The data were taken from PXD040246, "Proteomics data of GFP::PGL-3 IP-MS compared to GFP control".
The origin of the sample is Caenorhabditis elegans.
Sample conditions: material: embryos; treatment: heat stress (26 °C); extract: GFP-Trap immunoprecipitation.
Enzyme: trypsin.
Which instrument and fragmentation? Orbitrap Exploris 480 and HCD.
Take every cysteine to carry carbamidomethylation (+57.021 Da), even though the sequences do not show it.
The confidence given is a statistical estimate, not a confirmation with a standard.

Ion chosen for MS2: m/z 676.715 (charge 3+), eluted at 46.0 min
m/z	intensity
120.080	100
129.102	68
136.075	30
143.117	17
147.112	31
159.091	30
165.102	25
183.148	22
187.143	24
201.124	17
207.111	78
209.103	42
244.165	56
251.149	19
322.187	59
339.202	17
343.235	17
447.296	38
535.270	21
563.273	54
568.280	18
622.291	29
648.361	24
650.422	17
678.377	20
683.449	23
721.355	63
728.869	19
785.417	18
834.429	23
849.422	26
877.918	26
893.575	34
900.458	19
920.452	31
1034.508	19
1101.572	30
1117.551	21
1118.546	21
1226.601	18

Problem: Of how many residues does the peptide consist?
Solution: Its length is 18 residues.

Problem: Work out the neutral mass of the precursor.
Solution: (m/z − 1.00728) × 3 = 2027.123 Da.

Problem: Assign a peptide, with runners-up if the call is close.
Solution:
  DQLHQVQANTPIQLVVPK [0.99]

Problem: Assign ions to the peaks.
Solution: 129.102 = y1-H2O | 147.112 = y1 | 244.165 = y2 | 339.202 = int. PIQ | 343.235 = y3 | 447.296 = y8++ | 568.280 = b10++ | 622.291 = b5 | 650.422 = int. PIQLVV | 683.449 = y6 | 721.355 = b6 | 728.869 = b13-NH3++ | 785.417 = b14-NH3++ | 849.422 = b7 | 893.575 = y8 | 920.452 = b8 | 1034.508 = b9 | 1117.551 = b10-H2O | 1118.546 = b10-H2O 13C